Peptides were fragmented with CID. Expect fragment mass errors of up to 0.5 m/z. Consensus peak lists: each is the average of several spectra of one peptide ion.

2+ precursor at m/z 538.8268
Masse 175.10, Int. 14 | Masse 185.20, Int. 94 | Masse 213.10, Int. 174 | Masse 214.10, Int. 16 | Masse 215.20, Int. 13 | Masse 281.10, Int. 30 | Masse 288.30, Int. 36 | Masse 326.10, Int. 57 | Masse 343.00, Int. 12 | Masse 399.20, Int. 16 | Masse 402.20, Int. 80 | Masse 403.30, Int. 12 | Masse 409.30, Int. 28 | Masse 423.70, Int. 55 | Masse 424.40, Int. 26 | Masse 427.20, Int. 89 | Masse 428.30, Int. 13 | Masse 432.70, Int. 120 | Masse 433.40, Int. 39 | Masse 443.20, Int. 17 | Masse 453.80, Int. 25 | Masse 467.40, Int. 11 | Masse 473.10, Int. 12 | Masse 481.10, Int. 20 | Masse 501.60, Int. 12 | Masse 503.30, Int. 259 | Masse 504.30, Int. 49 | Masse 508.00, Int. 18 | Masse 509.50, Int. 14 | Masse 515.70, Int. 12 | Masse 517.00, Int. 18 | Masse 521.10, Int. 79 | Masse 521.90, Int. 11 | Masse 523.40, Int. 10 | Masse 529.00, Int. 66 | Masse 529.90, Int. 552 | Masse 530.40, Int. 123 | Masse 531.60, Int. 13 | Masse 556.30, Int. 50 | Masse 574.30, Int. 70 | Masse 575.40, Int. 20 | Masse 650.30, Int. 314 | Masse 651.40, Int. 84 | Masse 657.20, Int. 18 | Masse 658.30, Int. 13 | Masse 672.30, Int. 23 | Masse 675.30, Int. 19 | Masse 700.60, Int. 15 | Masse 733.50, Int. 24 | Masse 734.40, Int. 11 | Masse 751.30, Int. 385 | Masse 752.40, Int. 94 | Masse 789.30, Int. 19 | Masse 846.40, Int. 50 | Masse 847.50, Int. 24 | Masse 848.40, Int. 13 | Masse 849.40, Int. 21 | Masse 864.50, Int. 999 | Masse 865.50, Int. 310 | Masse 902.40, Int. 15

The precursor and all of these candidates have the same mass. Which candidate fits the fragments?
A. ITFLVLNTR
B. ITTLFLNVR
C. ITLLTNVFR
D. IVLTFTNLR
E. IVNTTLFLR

Candidate D: IVLTFTNLR. In terms of matched b and y ions, the counts are 5 for A, 4 for B, 3 for C, 15 for D and 9 for E.

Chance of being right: 0.99
Identified fragments: 185.20 = a2, 213.10 = b2, 288.30 = y2, 326.10 = b3, 402.20 = y3, 403.30 = y3 isotope, 409.30 = b4-H2O, 423.70 = y7-H2O++, 427.20 = b4, 428.30 = b4 isotope, 432.70 = y7++, 503.30 = y4, 504.30 = y4 isotope, 529.90 = parent-H2O++, 556.30 = b5-H2O, 574.30 = b5, 575.40 = b5 isotope, 650.30 = y5, 651.40 = y5 isotope, 751.30 = y6, 752.40 = y6 isotope, 846.40 = y7-H2O, 864.50 = y7, 865.50 = y7 isotope